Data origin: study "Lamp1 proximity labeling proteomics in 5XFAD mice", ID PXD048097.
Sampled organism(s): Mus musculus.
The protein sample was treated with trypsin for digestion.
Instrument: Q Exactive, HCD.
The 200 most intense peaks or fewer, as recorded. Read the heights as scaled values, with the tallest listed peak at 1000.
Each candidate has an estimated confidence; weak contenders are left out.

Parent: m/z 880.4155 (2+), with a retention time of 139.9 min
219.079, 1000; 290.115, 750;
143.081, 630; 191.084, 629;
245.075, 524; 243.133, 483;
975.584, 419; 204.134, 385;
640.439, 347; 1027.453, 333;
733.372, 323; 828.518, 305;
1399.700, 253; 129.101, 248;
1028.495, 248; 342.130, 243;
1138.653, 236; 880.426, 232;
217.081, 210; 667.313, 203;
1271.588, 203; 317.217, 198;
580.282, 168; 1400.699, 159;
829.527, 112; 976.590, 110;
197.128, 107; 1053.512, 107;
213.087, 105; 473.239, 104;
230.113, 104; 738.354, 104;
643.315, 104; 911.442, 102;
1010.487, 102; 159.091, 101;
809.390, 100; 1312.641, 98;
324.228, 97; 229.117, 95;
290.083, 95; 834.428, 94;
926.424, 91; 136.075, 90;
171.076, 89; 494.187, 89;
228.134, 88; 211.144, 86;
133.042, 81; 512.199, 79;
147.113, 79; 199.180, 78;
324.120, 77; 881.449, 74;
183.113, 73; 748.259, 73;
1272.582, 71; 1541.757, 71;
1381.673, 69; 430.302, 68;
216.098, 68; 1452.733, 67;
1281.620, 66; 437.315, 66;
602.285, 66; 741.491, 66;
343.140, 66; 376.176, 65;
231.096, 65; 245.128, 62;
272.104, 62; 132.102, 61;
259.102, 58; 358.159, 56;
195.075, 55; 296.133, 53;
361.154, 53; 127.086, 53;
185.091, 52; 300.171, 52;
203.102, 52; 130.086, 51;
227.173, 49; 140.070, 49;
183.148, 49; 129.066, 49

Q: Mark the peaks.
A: 132.10 (y1+) | 143.08 (int AA) | 191.08 (a2+) | 216.10 (int ASG) | 217.08 (int DE-CO) | 219.08 (b2+) | 228.13 (int NL) | 229.12 (int LD) | 230.11 (int AAS) | 243.13 (y2-H2O+) | 245.08 (int DE) | 245.13 (int PF) | 259.10 (int SGN) | 272.10 (b3-H2O+) | 290.12 (b3+) | 296.13 (int GHT) | 343.14 (b4-H2O+) | 358.16 (y3-H2O+) | 361.15 (b4+) | 376.18 (y3+) | 473.24 (int PFLD) | 602.29 (int PFLDE) | 733.37 (y6+) | 834.43 (y7+) | 926.42 (b10+) | 1010.49 (y9-H2O+) | 1027.45 (b11+) | 1028.50 (y9+) | 1271.59 (b13+) | 1272.58 (b13+ iso1) | 1312.64 (y12+) | 1381.67 (y13-H2O+) | 1399.70 (y13+) | 1400.70 (y13+ iso1) | 1452.73 (y14-H2O+) | 1541.76 (y15+)

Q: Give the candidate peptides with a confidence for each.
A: SMAASGNLGHTPFLDEL
Chance of being right: 99%

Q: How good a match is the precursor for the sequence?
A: Expected m/z 880.4196; deviation -4.7 ppm.

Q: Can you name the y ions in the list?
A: y1, y3, y6, y7, y9, y12, y13 and y15.

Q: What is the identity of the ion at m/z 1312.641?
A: The ion at m/z 1312.641 is y12+, corresponding to the last 12 residues (GNLGHTPFLDEL), charge 1+.